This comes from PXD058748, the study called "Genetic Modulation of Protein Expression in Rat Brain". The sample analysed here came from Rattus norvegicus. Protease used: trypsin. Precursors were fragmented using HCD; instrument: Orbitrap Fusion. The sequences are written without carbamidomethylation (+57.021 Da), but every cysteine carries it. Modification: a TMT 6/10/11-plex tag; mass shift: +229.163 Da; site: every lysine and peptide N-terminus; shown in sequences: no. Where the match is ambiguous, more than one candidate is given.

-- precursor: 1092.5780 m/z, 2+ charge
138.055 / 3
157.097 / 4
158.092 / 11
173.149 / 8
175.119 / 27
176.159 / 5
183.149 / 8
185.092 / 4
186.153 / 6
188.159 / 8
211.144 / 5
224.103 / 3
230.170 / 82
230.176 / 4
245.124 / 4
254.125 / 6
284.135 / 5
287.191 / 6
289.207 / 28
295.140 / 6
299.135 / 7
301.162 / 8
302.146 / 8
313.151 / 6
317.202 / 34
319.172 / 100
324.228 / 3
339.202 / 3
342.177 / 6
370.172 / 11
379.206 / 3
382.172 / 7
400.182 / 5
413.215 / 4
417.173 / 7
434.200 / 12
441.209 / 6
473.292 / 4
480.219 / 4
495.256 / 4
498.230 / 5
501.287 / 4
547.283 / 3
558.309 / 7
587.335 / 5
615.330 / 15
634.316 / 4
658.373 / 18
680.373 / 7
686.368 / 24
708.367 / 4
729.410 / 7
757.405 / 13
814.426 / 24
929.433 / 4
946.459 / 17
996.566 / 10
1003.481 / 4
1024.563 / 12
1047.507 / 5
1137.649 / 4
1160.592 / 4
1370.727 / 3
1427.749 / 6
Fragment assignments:
157.097	PS-CO internal
158.092	y1-NH3+
175.119	y1+
183.149	PL-CO internal
185.092	PS internal
211.144	PL internal
230.170	whole tag
245.124	y2-NH3+
289.207	a1+
295.140	PSQ-H2O internal
299.135	PSGG internal
301.162	y3-H2O+
302.146	y3-NH3+
313.151	PSQ internal
317.202	b1+
319.172	y3+
324.228	PLL internal
339.202	AGPL internal
370.172	PSGGA internal
400.182	PSQS internal
417.173	y4-NH3+
434.200	y4+
441.209	PSGGAA internal
473.292	a3+
501.287	b3+
547.283	y5+
558.309	b4+
587.335	a5+
615.330	b5+
634.316	y6+
658.373	a6+
686.368	b6+
729.410	a7+
757.405	b7+
814.426	b8+
929.433	y9-NH3+
946.459	y9+
996.566	a10+
1024.563	b10+
1047.507	y10+
1137.649	b11+
1160.592	y11+
1370.727	y13+
1427.749	y14+
Peptide candidates:
1. SPSGGAAGPLLTPSQSLDGSR (prob. 0.99)
Calculated mass: 2183.1385 Da
Backbone bonds with an ion: 15 of 20
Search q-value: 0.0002
Organism: Rattus norvegicus